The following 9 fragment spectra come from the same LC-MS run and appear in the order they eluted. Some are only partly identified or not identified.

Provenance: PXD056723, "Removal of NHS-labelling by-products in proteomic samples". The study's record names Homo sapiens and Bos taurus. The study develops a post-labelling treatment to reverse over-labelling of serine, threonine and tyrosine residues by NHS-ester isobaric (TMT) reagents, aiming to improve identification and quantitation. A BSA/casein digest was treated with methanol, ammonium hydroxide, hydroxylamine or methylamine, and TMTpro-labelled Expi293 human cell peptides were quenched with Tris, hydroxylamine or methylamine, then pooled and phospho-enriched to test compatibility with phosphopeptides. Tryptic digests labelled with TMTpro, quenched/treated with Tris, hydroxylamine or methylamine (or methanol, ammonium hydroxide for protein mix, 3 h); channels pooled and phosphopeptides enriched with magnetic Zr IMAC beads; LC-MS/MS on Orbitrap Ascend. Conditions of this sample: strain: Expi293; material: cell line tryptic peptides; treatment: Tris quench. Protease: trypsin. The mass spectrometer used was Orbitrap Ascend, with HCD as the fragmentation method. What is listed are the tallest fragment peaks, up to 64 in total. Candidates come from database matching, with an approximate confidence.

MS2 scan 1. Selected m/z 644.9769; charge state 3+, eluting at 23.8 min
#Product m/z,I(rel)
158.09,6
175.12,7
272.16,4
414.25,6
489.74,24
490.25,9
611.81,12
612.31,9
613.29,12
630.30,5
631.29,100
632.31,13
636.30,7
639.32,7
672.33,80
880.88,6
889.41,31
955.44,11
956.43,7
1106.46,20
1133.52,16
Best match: [TMTpro]-EEGSRDPADPSQQGR
Confidence in the match: 60%
Also possible: something else (prob. 40%)
Fragment assignments:
158.09,y1-NH3
175.12,y1
489.74,b6 2+
631.29,b9 2+
672.33,y6
955.44,y9

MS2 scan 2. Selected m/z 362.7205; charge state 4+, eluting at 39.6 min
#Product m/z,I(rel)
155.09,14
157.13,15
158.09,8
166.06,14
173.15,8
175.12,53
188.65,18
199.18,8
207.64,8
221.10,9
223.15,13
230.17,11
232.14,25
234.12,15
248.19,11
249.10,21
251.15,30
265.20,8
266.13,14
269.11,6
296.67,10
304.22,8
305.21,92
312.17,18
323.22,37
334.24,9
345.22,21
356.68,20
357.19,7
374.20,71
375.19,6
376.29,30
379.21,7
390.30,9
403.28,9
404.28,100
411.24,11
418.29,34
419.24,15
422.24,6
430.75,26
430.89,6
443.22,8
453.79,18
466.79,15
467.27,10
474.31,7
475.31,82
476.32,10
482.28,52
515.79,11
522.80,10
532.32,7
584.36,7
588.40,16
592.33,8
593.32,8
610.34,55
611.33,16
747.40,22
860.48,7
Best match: [TMTpro]-VAIIHQHLGR
Confidence in the match: 99%
Also possible: nothing close
Fragment assignments:
158.09,y1-NH3
175.12,y1
223.15,internal IH-CO
232.14,y2
251.15,internal IH
305.21,cleaved tag
345.22,y3
374.20,y6 2+
376.29,a1
404.28,b1
430.75,y7 2+
475.31,b2
482.28,y4
522.80,y9 2+
588.40,b3
593.32,y5-NH3
610.34,y5
747.40,y6
860.48,y7

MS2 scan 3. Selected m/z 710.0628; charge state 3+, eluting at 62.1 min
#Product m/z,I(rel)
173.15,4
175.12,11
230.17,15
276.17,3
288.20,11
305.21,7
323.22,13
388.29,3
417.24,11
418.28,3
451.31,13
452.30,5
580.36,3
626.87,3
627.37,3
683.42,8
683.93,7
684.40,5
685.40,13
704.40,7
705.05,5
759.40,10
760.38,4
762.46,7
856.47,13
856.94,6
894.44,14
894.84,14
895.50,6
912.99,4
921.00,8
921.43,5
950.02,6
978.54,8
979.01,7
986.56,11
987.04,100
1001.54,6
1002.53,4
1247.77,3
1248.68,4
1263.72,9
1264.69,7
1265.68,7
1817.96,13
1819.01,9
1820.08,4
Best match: [TMTpro]-FQELK[TMTpro]DVQDELR
Confidence in the match: 90%
Also possible: nothing close
Fragment assignments:
175.12,y1
288.20,y2
305.21,cleaved tag
417.24,y3
685.40,b6 2+
704.40,prec-NH3 3+
759.40,y6
856.47,b9 2+
921.00,b10 2+

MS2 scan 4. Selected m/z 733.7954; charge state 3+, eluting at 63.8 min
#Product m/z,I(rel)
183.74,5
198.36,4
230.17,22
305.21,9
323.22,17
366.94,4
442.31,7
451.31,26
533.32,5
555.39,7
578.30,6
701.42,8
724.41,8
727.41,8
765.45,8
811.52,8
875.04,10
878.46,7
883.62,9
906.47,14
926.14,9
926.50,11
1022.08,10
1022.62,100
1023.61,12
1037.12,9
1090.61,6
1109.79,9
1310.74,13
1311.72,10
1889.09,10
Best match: [TMTpro]-GTDTVAGLALIK[TMTpro]K[TMTpro]
Confidence in the match: 75%
Also possible: [TMTpro]-GTDTVAGIALIK[TMTpro]K[TMTpro] (prob. 15%)
These differ only by I and L, which have the same mass.
Fragment assignments for the first candidate:
305.21,cleaved tag
442.31,y2 2+
451.31,y1
555.39,y4 2+
578.30,b3
875.04,b12 2+
883.62,y2
906.47,b7
1090.61,b9
1109.79,y4

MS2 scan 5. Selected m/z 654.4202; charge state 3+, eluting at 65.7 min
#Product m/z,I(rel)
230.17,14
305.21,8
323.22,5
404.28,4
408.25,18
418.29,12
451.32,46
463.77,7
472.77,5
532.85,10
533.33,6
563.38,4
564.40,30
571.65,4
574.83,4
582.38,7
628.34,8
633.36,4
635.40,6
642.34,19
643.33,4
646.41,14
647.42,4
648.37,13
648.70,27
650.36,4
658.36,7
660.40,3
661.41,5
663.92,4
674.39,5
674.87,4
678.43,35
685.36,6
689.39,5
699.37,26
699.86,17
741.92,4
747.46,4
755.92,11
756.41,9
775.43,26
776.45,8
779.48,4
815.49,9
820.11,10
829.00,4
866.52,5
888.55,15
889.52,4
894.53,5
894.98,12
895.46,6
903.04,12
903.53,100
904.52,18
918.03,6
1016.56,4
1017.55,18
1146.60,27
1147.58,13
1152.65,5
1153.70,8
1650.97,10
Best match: [TMTpro]-VLK[TMTpro]DVYALK[TMTpro]
Confidence in the match: 90%
Also possible: nothing close
Fragment assignments:
305.21,cleaved tag
404.28,b1
451.32,y1
532.85,b4 2+
564.40,y2
582.38,b5 2+
663.92,b6 2+
747.46,b8-NH3 2+
779.48,y8 2+

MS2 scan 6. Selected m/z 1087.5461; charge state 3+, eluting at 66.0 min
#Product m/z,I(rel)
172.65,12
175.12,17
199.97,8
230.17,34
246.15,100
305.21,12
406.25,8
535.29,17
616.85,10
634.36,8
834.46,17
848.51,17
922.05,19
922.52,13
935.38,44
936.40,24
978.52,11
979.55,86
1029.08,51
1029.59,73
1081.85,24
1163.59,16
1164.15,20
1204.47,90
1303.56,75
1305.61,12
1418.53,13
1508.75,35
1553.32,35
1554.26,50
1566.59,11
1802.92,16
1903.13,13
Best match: [TMTpro]-TEVSLTLTNK[TMTpro]FDVPGDENAEMDAR
Confidence in the match: 90%
Also possible: nothing close
Fragment assignments:
175.12,y1
246.15,y2
305.21,cleaved tag
406.25,b1
535.29,b2
634.36,b3
848.51,b10 2+
922.05,b11 2+
935.38,y8
979.55,b12 2+
1029.08,b13 2+
1029.59,b13 2+ M+1
1204.47,y11
1303.56,y12
1305.61,y21-NH3 2+

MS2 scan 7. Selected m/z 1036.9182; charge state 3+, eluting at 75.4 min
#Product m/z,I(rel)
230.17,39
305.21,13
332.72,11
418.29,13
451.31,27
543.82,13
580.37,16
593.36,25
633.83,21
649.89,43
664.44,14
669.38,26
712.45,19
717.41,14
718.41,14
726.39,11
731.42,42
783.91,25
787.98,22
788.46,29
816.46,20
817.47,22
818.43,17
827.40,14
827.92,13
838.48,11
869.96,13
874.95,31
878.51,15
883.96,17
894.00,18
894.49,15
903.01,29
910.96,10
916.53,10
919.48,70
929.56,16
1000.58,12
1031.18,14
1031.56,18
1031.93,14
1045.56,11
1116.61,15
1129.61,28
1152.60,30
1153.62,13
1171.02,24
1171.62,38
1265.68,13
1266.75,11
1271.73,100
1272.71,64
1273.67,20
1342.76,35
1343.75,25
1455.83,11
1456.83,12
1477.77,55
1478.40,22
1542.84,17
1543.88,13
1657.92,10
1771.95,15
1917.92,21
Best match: [TMTpro]-LNEGVVEFASYGDLK[TMTpro]NAIEK[TMTpro]
Confidence in the match: 90%
Also possible: nothing close
Fragment assignments:
305.21,cleaved tag
418.29,b1
451.31,y1
580.37,y2
712.45,y7 2+
718.41,b4
817.47,b5
878.51,y5
916.53,b6
1045.56,b7

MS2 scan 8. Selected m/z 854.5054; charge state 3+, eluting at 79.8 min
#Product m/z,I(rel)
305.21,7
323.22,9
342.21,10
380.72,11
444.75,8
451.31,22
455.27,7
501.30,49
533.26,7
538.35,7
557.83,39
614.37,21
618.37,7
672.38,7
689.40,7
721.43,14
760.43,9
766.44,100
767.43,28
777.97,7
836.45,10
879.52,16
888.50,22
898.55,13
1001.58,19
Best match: [TMTpro]-ALEAAQIIIDVLQLPMSK[TMTpro]
Confidence in the match: 90%
Also possible: nothing close
Fragment assignments:
305.21,cleaved tag
451.31,y1
538.35,y2
618.37,b3
689.40,b4
766.44,y4
879.52,y5
888.50,b6
1001.58,b7

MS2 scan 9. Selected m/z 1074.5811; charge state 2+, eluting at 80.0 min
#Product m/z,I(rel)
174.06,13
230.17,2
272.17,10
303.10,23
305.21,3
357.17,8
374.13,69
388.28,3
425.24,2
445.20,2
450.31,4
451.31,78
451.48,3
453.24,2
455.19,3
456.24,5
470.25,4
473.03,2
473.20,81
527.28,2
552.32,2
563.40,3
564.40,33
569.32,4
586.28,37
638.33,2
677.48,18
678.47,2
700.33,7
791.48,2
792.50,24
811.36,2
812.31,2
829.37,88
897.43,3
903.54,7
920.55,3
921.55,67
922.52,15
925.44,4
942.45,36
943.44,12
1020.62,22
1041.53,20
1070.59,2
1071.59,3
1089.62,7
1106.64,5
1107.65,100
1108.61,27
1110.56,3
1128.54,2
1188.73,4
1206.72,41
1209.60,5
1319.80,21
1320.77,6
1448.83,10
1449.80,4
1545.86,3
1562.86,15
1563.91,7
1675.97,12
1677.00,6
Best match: [Acetyl]-MEAVLNELVSVEDLLK[TMTpro]
Confidence in the match: 99%
Also possible: nothing close
Fragment assignments:
174.06,b1
303.10,b2
305.21,cleaved tag
374.13,b3
451.31,y1
455.19,b4-H2O
456.24,internal VLNE
470.25,internal LNEL
473.20,b4
564.40,y2
586.28,b5
677.48,y3
700.33,b6
792.50,y4
811.36,b7-H2O
829.37,b7
903.54,y5-H2O
921.55,y5
942.45,b8
1020.62,y6
1041.53,b9
1107.65,y7
1206.72,y8
1209.60,b11-H2O
1319.80,y9
1448.83,y10
1545.86,y11-NH3
1675.97,y12